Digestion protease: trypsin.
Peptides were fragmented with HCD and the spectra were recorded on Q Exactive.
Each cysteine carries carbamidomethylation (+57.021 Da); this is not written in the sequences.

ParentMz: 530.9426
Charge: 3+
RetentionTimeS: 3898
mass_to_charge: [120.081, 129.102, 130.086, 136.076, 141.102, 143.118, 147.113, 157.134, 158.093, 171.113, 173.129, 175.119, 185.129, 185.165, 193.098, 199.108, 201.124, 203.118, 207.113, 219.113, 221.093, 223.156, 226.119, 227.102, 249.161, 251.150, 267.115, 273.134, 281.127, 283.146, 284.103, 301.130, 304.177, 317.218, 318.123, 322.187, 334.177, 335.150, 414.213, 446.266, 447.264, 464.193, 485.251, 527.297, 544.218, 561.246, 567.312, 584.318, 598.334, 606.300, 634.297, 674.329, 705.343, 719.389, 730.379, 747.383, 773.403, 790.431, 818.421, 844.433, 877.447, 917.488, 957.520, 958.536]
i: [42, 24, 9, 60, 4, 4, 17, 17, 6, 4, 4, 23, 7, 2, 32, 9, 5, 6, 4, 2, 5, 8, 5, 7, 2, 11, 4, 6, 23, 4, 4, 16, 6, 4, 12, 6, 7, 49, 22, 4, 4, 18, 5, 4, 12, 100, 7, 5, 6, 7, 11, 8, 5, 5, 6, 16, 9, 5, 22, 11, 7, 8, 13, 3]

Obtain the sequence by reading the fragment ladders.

Taking the precursor at m/z 530.9426 with its charge of 3+, we get a neutral mass of 1589.806 Da.

y ions in order from the C-terminus, measured from water plus a proton (19.018):
y1 175.119: +156.101 = R
y2 335.150: +160.031 = C(+57.02)
y3 464.193: +129.043 = E
y4 561.246: +97.053 = P
y5 674.329: +113.083 = L/I
y6 773.403: +99.074 = V
y7 844.433: +71.030 = A
y8 957.520: +113.087 = L/I
From the last y ion to the whole peptide (MH+): 633.29 = an unassigned stretch

b series, read from the N-terminus, starting from a proton (1.007):
b2 221.093: +220.086 = a gap that fits G + Y (order open)
b3 334.177: +113.084 = L/I
b5 634.297: +300.120 = a gap that fits H + Y, or N + W (order open)
b6 747.383: +113.086 = L/I
b7 818.421: +71.038 = A
b8 917.488: +99.067 = V

Together the steps give <220.086>L<300.120>LAVLPECR, with each open stretch written as its mass. L is written for L/I.

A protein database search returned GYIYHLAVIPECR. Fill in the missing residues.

GY weighs 220.085, for the gap of 220.086.
YH weighs 300.122, for the gap of 300.120.
The peptide's calculated mass is 1589.802 Da.

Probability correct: 99%
Annotated peaks: [(561.246, "y4+"), (136.076, "Imm-Y"), (335.150, "y2+"), (193.098, "a2+"), (175.119, "y1+"), (281.127, "y4++"), (414.213, "int(IYH)"), (818.421, "b7+"), (464.193, "y3+"), (301.130, "int(YH)"), (747.383, "b6+"), (957.520, "y8+"), (318.123, "y2-NH3+"), (544.218, "y4-NH3+"), (634.297, "b5+"), (251.150, "int(HL)"), (844.433, "y7+"), (773.403, "y6+"), (199.108, "int(PE-CO)"), (917.488, "b8+"), (674.329, "y5+"), (223.156, "int(HL-CO)"), (227.102, "int(PE)"), (606.300, "a5+"), (334.177, "b3+"), (158.093, "y1-NH3+"), (322.187, "int(HLA)"), (273.134, "int(YH-CO)"), (485.251, "int(YHLA)"), (719.389, "a6+"), (790.431, "a7+"), (221.093, "b2+"), (171.113, "int(AV)"), (143.118, "int(AV-CO)"), (527.297, "int(IYHL)")]
Further peaks fit a co-eluting peptide: ALFYSYGIK/2 at m/z 531.29, with y1+ 147.113, b2+ 185.129, y3+ 317.218, y5+ 567.312, y6+ 730.379, y7+ 877.447